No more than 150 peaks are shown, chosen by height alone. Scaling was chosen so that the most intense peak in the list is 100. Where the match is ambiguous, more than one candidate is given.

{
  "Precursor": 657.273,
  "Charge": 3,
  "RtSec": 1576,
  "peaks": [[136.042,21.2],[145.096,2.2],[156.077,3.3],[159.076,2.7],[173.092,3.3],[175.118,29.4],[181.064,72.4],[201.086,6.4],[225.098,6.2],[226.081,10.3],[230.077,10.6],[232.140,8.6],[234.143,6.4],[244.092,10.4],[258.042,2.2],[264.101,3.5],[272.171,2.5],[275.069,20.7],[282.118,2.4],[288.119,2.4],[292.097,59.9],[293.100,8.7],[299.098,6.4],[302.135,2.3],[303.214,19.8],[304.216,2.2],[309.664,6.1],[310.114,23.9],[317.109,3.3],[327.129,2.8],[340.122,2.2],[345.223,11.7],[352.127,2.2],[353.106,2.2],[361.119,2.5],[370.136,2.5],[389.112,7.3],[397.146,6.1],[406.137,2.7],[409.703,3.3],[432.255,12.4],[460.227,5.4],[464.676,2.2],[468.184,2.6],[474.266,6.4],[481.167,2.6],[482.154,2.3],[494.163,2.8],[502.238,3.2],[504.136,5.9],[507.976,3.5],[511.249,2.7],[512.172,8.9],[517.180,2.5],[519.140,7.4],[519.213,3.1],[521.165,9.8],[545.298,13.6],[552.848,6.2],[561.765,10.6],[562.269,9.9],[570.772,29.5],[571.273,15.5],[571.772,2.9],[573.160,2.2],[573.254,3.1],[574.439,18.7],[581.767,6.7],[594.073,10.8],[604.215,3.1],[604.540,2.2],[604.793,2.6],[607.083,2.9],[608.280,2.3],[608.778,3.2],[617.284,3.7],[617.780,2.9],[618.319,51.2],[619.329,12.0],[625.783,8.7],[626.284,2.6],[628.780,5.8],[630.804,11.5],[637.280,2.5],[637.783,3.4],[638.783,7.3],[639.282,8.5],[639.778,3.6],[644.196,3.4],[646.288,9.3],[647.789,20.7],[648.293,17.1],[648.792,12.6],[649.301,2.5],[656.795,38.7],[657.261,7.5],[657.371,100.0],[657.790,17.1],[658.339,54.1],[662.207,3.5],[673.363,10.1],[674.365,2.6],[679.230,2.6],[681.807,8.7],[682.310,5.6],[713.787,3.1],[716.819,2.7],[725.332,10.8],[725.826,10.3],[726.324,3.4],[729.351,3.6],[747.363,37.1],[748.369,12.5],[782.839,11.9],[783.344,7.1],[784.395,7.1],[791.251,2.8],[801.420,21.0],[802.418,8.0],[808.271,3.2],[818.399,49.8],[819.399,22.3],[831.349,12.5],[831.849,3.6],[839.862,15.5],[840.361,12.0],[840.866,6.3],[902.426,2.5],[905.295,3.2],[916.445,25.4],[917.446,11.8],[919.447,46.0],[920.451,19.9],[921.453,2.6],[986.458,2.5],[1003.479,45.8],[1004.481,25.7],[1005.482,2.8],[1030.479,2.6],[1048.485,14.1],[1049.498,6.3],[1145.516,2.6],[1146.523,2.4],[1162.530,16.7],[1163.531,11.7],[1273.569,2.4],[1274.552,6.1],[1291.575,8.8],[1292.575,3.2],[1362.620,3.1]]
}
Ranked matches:
1. M[Dioxidation]QNDSAENETAEGEEKR | 85%
Modifications: dioxidation on M1
Molecular formula: C74H120N24O37S
Taxon: Mus musculus
Precursor neutral mass: 1968.797 Da
What each peak is: [(136.04, "a1"), (145.10, "internal-TA-CO"), (159.08, "internal-SA"), (173.09, "internal-TA"), (175.12, "y1"), (201.09, "internal-AE"), (226.08, "internal-EN-H2O"), (230.08, "internal-ND"), (244.09, "internal-EN"), (264.10, "a2"), (275.07, "b2-NH3"), (288.12, "internal-SAE"), (292.10, "b2"), (293.10, "b2 M+1"), (299.10, "internal-NDS-H2O"), (302.14, "internal-ETA"), (303.21, "y2"), (304.22, "y2 M+1"), (309.66, "y5++"), (317.11, "internal-NDS"), (389.11, "b3-NH3"), (406.14, "b3"), (409.70, "y7++"), (432.26, "y3"), (460.23, "y8++"), (504.14, "b4-NH3"), (521.17, "b4"), (573.25, "y10-NH3++"), (581.77, "y10++"), (618.32, "y5"), (637.28, "y11-H2O++"), (637.78, "y11-NH3++"), (646.29, "y11++"), (662.21, "b6-NH3"), (679.23, "b6"), (681.81, "y12++"), (682.31, "y12++ M+1"), (716.82, "y13-NH3++"), (725.33, "y13++"), (729.35, "y6-H2O"), (747.36, "y6"), (748.37, "y6 M+1"), (782.84, "y14++"), (783.34, "y14++ M+1"), (791.25, "b7-NH3"), (808.27, "b7"), (818.40, "y7"), (819.40, "y7 M+1"), (831.35, "y15-NH3++"), (831.85, "y15-NH3++ M+1"), (839.86, "y15++"), (840.36, "y15++ M+1"), (840.87, "y15++ M+2"), (902.43, "y8-NH3"), (905.30, "b8-NH3"), (919.45, "y8"), (920.45, "y8 M+1"), (921.45, "y8 M+2"), (1030.48, "y9-H2O"), (1048.49, "y9"), (1145.52, "y10-NH3"), (1146.52, "y10-NH3 M+1"), (1162.53, "y10"), (1163.53, "y10 M+1"), (1273.57, "y11-H2O"), (1274.55, "y11-NH3"), (1291.58, "y11"), (1292.58, "y11 M+1"), (1362.62, "y12")]

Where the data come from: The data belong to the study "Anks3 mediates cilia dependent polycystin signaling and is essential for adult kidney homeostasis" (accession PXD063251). The sample material stems from Mus musculus. Conditions of this sample: strain: Pkd1 flox/flox; Pax8rtTA; TetOCre; material: primary kidney cell culture; extract: anti-Anks3 immunoprecipitate, 75 kDa gel band. The sample was digested using trypsin. The instrument was Q Exactive Plus.